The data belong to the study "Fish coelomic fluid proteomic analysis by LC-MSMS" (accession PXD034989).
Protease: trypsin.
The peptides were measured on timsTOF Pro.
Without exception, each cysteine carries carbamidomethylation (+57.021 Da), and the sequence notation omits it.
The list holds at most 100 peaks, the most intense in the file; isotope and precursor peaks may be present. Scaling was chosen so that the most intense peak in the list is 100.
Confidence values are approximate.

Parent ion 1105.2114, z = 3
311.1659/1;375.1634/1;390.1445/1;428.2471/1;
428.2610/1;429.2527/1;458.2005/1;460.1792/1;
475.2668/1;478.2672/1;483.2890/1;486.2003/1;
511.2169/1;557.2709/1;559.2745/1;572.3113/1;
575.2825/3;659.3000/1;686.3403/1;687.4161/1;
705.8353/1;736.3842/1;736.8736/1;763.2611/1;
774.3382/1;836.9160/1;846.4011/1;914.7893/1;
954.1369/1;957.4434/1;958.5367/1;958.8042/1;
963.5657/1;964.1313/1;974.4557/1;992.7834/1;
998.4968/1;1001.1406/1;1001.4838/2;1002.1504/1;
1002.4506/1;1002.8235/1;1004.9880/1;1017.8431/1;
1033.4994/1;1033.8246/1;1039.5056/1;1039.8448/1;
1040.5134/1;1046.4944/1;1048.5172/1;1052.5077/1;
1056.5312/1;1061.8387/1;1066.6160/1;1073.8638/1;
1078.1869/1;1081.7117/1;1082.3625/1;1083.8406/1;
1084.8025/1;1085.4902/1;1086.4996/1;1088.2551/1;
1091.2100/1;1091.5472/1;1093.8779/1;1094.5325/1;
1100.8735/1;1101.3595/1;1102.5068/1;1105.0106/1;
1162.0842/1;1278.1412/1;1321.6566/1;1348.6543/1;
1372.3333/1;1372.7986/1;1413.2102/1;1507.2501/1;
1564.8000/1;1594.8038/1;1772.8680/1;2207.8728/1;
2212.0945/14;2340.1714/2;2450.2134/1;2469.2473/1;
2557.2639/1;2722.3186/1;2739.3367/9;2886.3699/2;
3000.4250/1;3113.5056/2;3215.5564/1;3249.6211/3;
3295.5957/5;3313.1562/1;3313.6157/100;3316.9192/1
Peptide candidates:
* VTINM(+15.99)PSSQQPQTITAETTQADLRPDQQAK (prob. 60%)
Peak annotations: 3313.6157 -> precursor; 2212.0945 -> y20; 2739.3367 -> y25; 575.2825 -> b5; 3113.5056 -> y28; 2340.1714 -> y21; 2886.3699 -> y26; 1772.8680 -> y16; 3000.4250 -> y27; 478.2672 -> y8++; 1278.1412 -> y23++; 2450.2134 -> y22-H2O; 2722.3186 -> y25-NH3; 557.2709 -> b5-H2O; 974.4557 -> b9; 1102.5068 -> b10; 686.3403 -> y6; 846.4011 -> b8; 428.2471 -> b4; 1321.6566 -> y24++; 1085.4902 -> b10-NH3; 429.2527 -> b4 13C; 1086.4996 -> b10-NH3 13C